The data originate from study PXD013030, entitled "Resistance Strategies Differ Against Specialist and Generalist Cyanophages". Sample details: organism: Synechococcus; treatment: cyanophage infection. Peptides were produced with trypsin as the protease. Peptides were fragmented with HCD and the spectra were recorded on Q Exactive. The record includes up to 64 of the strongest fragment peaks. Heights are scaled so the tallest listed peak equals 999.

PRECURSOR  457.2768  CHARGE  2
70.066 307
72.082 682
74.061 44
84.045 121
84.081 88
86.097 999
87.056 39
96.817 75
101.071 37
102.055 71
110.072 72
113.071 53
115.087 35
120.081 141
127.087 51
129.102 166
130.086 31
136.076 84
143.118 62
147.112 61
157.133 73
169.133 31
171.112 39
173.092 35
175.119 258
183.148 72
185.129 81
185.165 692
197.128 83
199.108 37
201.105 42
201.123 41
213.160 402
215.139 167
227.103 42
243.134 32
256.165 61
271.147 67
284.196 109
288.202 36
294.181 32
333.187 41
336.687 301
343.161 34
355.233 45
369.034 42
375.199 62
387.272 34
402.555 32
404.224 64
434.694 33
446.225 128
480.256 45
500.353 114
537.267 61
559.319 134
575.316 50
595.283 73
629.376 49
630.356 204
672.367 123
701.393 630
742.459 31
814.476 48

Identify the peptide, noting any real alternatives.
VLAALAAER
Conf.: 0.99

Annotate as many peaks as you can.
{"175.119": "y1 +R", "375.199": "y3 +AE", "559.319": "y5 +LA", "630.356": "y6 +A", "701.393": "y7 +A", "814.476": "y8 +L", "213.160": "b2 +VL", "284.196": "b3 +A", "355.233": "b4 +A", "185.165": "a2", "157.133": "internal-LA-CO", "185.129": "internal-LA", "256.165": "internal-LAA", "72.082": "imm(V)", "84.045": "imm(E-H2O)", "86.097": "imm(L/I)", "102.055": "imm(E)"}

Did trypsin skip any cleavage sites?
None were missed.

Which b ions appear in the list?
b2, b3 and b4.